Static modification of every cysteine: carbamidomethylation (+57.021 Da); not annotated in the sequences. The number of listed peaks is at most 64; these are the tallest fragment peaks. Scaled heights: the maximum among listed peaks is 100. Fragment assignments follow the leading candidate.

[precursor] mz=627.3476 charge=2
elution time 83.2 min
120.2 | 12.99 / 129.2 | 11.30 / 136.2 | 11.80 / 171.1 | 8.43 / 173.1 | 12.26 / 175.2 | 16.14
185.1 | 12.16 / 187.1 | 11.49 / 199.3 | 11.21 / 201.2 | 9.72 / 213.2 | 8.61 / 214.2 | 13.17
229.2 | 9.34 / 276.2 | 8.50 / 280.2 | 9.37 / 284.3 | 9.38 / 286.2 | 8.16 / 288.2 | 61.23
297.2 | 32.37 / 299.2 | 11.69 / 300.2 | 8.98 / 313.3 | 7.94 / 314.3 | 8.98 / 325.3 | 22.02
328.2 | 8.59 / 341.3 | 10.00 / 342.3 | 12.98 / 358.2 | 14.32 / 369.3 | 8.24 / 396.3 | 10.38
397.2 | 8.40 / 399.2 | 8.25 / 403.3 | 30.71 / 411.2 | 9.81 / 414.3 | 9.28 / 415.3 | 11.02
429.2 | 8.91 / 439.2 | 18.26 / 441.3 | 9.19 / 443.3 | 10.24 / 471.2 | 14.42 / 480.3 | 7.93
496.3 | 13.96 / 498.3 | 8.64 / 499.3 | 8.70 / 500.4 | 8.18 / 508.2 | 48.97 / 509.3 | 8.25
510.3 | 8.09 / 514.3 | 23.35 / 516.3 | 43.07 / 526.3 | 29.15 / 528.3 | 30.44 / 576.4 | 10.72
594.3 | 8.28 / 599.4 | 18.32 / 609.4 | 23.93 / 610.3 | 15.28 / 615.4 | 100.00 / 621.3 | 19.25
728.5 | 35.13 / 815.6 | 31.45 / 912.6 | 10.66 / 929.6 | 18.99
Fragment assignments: 175.2 y1 +R | 288.2 y2 +L | 403.3 y3 +D | 516.3 y4 +I | 615.4 y5 +V | 728.5 y6 +I | 815.6 y7 +S | 929.6 y8 +N | 325.3 b3 +(pyro)-QNV | 439.2 b4 +N | 526.3 b5 +S | 499.3 y4-NH3 | 912.6 y8-NH3 | 508.2 b5-H2O | 621.3 b6-H2O | 297.2 a3 | 411.2 a4 | 498.3 a5 or y4-H2O
Peptide: (pyro)-QNVNSIVIDLR - confident, 99%
Mods: cyclisation to pyroglutamate on the N-terminus | Calculated mass: 1252.6776 Da | Share of listed intensity explained: 51% | Backbone bonds with an ion: 8 of 10 | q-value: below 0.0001 | Order not fixed by the main ion series: Q1-V3

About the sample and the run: The sample was taken from Salmonella phage SPN3US. Recorded for this sample: material: cells; medium: M9CA medium with glucose. The peptides come from proteins digested with trypsin. The instrument used was Orbitrap Fusion Lumos. Low-resolution MS/MS; allow 0.5 m/z on fragment masses.